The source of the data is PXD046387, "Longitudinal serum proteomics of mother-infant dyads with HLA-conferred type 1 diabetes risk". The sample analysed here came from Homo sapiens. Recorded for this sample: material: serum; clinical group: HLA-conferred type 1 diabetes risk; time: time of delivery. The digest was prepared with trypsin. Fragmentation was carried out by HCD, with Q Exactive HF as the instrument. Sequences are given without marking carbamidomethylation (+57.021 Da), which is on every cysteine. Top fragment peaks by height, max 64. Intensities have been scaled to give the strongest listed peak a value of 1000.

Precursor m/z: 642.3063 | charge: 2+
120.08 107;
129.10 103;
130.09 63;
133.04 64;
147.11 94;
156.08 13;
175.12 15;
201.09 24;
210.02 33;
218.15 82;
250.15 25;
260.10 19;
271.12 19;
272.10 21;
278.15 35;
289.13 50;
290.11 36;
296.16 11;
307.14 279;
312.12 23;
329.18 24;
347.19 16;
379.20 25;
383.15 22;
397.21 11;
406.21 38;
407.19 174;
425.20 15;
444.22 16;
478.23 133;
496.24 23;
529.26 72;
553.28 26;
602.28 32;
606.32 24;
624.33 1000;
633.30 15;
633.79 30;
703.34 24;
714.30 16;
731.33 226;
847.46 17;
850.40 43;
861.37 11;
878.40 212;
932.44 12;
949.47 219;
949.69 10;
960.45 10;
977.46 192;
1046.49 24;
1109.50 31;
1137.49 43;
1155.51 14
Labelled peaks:
147.11: y1
307.14: y2
406.21: y3
553.28: y4
444.22: b4
602.28: b6
731.33: b7
878.40: b8
977.46: b9
1137.49: b10
129.10: y1-H2O
130.09: y1-NH3
289.13: y2-H2O
290.11: y2-NH3
714.30: b7-NH3
861.37: b8-NH3
703.34: a7
850.40: a8
949.47: a9
1109.50: a10
633.30: precursor-H2O++
633.79: precursor-NH3++
120.08: imm F
133.04: imm C(cam)
Ranking:
1) RTGESAEFVCK	99%
Mods: only the fixed ones
Molecular formula: C53H86N16O19S
Precursor mass error: +0.4 ppm
Bond coverage: 6 of 10
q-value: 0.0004
From protein: Complement factor H-related protein 1 (CFHR1, Q03591)
Species: Homo sapiens
Precursor neutral mass: 1282.598 Da
Peptide ends: one end was not made by the enzyme
Residues whose order the peaks leave open: R1-E4, S5-A6